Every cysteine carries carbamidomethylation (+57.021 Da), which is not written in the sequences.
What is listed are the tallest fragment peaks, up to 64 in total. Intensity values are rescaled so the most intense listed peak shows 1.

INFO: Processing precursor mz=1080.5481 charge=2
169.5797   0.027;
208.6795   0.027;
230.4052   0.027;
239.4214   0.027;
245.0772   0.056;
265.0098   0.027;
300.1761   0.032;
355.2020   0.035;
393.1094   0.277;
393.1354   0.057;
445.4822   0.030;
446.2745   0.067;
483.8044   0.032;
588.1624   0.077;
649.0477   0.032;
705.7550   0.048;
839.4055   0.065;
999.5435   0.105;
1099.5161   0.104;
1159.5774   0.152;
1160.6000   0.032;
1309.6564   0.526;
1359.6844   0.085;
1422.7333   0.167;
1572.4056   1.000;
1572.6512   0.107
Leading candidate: YNDFVVIPLPYPGSEFFR
Match probability: 90%
Mods: none
Mass error: +4.1 ppm
Intensity explained: 29%
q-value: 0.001
Precursor neutral mass: 2159.082 Da
Identified fragments:
393.14	b3
839.41	y7
1099.52	y9
1309.66	y11
1422.73	y12

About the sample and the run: Sample: Schistosoma mansoni. The sample: material: esophageal fragment; time: adult, 45 days after mouse infection. Enzyme: trypsin.